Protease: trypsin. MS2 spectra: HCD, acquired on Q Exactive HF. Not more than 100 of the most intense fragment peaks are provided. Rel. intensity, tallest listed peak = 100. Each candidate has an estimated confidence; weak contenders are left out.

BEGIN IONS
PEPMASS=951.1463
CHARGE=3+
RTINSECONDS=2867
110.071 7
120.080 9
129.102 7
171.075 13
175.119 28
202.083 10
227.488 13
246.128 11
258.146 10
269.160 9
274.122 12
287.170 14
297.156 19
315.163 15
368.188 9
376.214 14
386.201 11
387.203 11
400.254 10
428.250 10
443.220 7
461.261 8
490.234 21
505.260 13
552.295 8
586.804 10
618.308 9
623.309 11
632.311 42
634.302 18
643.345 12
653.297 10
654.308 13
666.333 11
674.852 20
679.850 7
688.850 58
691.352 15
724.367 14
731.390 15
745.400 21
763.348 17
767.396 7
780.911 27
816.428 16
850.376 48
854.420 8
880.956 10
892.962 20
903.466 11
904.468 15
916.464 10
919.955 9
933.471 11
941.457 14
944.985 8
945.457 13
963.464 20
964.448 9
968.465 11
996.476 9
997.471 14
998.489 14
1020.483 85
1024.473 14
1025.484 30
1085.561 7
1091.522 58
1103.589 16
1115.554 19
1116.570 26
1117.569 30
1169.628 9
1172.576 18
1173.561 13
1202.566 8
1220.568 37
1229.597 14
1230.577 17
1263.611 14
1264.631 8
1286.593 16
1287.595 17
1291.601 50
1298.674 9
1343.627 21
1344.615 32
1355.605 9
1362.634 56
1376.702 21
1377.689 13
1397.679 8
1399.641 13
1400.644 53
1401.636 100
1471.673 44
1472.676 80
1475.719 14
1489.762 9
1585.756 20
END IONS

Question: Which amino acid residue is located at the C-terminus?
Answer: K = lysine.

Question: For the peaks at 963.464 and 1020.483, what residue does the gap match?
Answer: The residue mass of glycine (G) is 57.021, which matches the gap of 57.019.

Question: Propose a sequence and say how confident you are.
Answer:
1. VNKHPDPTTLC[Carbamidomethyl]LIAAEAGLSEEETQK (secure)

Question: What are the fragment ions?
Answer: imm. H (110.071), y_1-H2O (129.102), int. LC[Carbamidomethyl]-CO (246.128), y_2-NH3 (258.146), int. LC[Carbamidomethyl] (274.122), y_3 (376.214), int. LC[Carbamidomethyl]L (387.203), b_4-H2O (461.261), y_4 (505.260), b_10^2 (552.295), b_11-H2O^2 (623.309), b_11^2 (632.311), y_5 (634.302), b_12-H2O^2 (679.850), b_12^2 (688.850), b_6 (691.352), b_13^2 (745.400), y_6 (763.348), b_14^2 (780.911), b_15^2 (816.428), y_7 (850.376), b_16^2 (880.956), b_17^2 (916.464), b_18^2 (944.985), precursor-NH3^3 (945.457), y_8 (963.464), y_9 (1020.483), b_10-H2O (1085.561), y_10 (1091.522), b_10 (1103.589), y_11-H2O (1202.566), y_11 (1220.568), b_23-H2O^2 (1229.597), b_11 (1263.611), y_12 (1291.601), y_13-H2O (1344.615), y_13 (1362.634), b_12 (1376.702), y_14 (1475.719), b_13 (1489.762)

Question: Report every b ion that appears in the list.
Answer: b6, b10, b11, b12, b13, b14, b15, b16, b17 and b18.

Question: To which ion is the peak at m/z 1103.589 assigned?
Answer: The m/z 1103.589 peak is b_10, meaning the first 10 residues (VNKHPDPTTL), charge 1+.

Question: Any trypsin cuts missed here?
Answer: Yes; the enzyme missed 1, after K3.

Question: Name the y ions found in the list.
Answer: y3, y4, y5, y6, y7, y8, y9, y10, y11, y12, y13 and y14.